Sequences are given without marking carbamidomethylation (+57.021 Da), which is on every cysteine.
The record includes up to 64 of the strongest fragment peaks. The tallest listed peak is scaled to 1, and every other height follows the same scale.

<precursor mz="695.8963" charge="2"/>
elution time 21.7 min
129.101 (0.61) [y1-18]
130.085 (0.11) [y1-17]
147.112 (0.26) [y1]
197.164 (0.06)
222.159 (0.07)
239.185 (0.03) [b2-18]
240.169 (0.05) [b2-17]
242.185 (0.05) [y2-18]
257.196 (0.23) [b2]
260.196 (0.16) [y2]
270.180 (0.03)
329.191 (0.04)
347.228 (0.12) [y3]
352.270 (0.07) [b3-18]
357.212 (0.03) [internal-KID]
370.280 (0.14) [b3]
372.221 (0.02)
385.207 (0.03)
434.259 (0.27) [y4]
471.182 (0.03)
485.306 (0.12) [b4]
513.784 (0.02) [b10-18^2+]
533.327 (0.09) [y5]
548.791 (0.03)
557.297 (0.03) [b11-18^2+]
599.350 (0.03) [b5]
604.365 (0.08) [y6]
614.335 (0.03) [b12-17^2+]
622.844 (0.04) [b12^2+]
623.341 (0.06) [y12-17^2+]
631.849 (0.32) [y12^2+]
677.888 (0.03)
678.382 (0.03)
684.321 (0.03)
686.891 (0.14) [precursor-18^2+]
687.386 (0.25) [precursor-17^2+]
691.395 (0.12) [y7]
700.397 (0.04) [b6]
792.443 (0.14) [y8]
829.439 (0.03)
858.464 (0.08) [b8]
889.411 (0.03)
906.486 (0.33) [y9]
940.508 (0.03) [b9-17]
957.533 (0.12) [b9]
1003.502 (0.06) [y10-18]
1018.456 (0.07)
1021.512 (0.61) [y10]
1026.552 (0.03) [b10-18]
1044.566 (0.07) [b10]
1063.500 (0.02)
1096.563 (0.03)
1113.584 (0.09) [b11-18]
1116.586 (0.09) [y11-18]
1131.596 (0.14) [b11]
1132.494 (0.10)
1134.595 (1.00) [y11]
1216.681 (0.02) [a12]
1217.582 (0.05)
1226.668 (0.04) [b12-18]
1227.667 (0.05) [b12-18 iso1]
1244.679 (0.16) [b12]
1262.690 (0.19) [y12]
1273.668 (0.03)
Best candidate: KKIDNTSAVSSLK
Est. probability: 99%
Other candidates: none
Mods: none
Elemental formula: C59H107N17O21
Calculated monoisotopic mass: 1389.7827 Da
Precursor mass error: -3.4 ppm
Protein match: SusC-like TonB-dependent receptor (Fjoh_3525, A5FE36)
Location: 112-124
Protein's organism: Flavobacterium johnsoniae
Precursor neutral mass: 1389.778 Da
Order taken from the database: none

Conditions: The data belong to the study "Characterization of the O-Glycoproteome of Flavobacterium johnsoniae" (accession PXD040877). The sample originates from Flavobacterium johnsoniae UW101. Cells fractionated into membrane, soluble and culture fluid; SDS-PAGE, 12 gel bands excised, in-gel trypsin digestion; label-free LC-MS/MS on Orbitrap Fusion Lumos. Sample details: strain: UW101; extract: SDS-PAGE gel bands, trypsin digest. Proteins were cut into peptides with trypsin. Source instrument: Orbitrap Fusion Lumos.